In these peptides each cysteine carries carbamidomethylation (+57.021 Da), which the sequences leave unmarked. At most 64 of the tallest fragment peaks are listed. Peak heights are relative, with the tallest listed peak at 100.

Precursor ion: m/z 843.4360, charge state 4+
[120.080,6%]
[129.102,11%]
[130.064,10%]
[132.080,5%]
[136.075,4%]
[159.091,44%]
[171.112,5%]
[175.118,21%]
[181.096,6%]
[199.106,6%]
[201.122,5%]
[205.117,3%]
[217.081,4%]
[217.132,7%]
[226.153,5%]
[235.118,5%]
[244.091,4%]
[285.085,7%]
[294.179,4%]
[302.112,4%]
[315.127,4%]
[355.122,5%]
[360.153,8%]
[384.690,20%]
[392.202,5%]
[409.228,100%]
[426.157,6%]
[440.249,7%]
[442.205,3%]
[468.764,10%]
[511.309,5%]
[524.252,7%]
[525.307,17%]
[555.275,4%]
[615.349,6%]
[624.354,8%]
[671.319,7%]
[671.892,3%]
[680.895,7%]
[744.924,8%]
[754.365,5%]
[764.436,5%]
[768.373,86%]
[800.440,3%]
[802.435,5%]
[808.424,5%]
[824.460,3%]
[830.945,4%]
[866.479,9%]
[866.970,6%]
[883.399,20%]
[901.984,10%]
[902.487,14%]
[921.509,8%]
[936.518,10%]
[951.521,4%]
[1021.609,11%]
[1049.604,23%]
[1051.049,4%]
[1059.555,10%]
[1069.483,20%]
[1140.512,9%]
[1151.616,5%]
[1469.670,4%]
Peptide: KPGRLPDTALPTLQN[Deamidated]GAAVTDLAWDPFDPHR 0.98
Modified residues: deamidation on N15; Molecular formula: C151H232N42O46; Theoretical neutral mass: 3369.7106 Da; Protein match: Coronin-7 (CORO7, P57737); Position in protein: 529-559; Order not shown by the fragments: K1-P2, G3-D7, T8-A9, P11-T12, T20-D21, P29-H30
Assigned peaks: 409.228 = y3; 768.373 = y6; 159.091 = imm W; 1049.604 = b10; 175.118 = y1; 883.399 = y7; 1069.483 = y8; 384.690 = y6++; 525.307 = b10++; 902.487 = b18++ iso1; 1021.609 = a10; 468.764 = b9++; 1059.555 = b21++; 936.518 = b9; 901.984 = b18++; 1140.512 = y9; 624.354 = b12++; 744.924 = b14++; 360.153 = internal DPF; 524.252 = y4; 671.319 = y5; 440.249 = internal PTLQ; 680.895 = b13++; 120.080 = imm F; 181.096 = internal PT-H2O; 615.349 = b12-H2O++; 199.106 = internal PT; 764.436 = b7; 802.435 = b15++; 392.202 = y3-NH3; 235.118 = internal PH; 171.112 = internal AV; 226.153 = b2; 1151.616 = b23++; 201.122 = internal VT; 555.275 = internal PTLQN[Deamidated]; 302.112 = internal WD; 244.091 = internal QN[Deamidated]; 315.127 = internal N[Deamidated]GAA; 217.081 = internal DT; 951.521 = b19++; 1469.670 = y12; 1051.049 = b21-NH3++; 830.945 = b16++; 671.892 = b13-H2O++; 442.205 = y7++; 205.117 = y3++

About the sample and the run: Species: Homo sapiens. Experimental condition: material: peripheral blood mononuclear cells; treatment: untreated control; extract: nuclear proteins; method: Q Exactive LC-MS/MS. Proteins were proteolysed with trypsin. These are HCD spectra.